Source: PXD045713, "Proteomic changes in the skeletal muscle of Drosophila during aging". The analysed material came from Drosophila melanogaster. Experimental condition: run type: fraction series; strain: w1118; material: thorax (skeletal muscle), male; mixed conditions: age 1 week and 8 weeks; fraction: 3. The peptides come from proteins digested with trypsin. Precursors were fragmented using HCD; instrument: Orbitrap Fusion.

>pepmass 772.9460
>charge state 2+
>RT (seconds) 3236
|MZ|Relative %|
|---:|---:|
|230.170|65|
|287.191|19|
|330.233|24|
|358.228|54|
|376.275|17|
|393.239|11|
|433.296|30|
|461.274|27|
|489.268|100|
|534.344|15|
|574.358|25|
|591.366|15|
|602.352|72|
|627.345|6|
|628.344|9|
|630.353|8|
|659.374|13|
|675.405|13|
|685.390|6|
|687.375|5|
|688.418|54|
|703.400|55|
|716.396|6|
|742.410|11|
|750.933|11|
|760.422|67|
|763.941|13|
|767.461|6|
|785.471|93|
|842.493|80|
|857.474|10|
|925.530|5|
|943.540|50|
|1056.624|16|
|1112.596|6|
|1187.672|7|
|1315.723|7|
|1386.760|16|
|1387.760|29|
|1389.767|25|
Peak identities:
376.275  y1
433.296  y2
534.344  y3
591.366  y4
688.418  y5
785.471  y6
393.239  y6++
842.493  y7
943.540  y8
1056.624  y9
1187.672  y10
287.191  b1
358.228  b2
489.268  b3
602.352  b4
703.400  b5
760.422  b6
857.474  b7
1112.596  b10
767.461  y6-H2O
925.530  y8-H2O
685.390  b5-H2O
742.410  b6-H2O
330.233  a2
461.274  a3
574.358  a4
675.405  a5
763.941  parent-H2O++
230.170  tag ion
Proposed peptide: [+229.1629]-GAMLTGPPGTGK[+229.1629] (99%)
Molecular formula: C62[13C]8H119N15[15N]2O19S | Precursor error: -1.5 ppm | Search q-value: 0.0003 | Species: Drosophila melanogaster | Precursor neutral mass: 1543.877 Da